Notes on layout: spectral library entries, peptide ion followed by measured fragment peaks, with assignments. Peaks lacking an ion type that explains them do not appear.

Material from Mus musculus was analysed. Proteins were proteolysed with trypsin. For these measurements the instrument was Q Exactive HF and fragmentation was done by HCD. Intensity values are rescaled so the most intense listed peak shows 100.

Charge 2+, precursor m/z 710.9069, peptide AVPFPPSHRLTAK
110.072 2 Imm-H
129.102 3 y1-H2O
130.086 1 y1-NH3
143.118 8 a2
147.112 3 y1
171.113 4 b2
217.133 19 int PF-CO
245.128 15 int PF
268.165 6 b3
342.180 1 int PFP
455.266 7 y8 2+
494.785 5 y9-H2O 2+
503.793 100 y9 2+
577.330 5 y10 2+
616.848 2 y11-H2O 2+
625.853 29 y11 2+
812.468 2 y7
909.525 14 y8
988.565 1 y9-H2O
1006.578 35 y9
1153.644 3 y10
1250.697 7 y11
Confidence in the match: secure, 99%

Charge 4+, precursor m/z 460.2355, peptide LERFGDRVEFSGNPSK
102.055 10 Imm-E
120.081 81 Imm-F
129.102 40 y1-H2O
130.087 23 y1-NH3
147.113 31 y1
157.097 11 y3-H2O 2+
166.102 22 y3 2+
185.092 12 int PS
215.139 14 a2
216.136 8 y2-H2O
234.145 27 y2
243.133 8 b2
313.188 13 y3-H2O
331.198 93 y3
437.729 18 b7 2+
445.240 15 y4
502.264 12 y5
551.786 100 b9 2+
575.618 52 y15 3+
589.290 9 y6
625.325 26 b10 2+
659.828 24 b11-H2O 2+
668.834 14 b11 2+
697.347 44 b12 2+
754.365 22 b13 2+
Confidence in the match: secure, 99%